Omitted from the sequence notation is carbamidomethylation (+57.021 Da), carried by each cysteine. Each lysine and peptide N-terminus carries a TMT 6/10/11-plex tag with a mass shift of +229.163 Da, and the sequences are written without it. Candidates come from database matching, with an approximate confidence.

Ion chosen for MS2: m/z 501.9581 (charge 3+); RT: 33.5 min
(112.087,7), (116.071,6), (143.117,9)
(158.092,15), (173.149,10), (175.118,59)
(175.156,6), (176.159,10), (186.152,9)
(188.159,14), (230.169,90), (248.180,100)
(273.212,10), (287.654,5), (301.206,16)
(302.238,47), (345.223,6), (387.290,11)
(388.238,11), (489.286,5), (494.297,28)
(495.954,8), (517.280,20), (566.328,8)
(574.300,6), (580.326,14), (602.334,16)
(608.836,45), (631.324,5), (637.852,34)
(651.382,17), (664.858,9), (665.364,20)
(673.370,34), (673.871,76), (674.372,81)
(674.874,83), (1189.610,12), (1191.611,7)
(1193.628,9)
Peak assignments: no assignments
Suggested sequence: unassigned
Measured neutral mass: 1502.852 Da

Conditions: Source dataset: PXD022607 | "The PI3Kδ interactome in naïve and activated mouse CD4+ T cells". The sample was prepared from Mus musculus. Protein digestion was performed with trypsin. Mass spectrometer Q Exactive Plus, fragmentation HCD.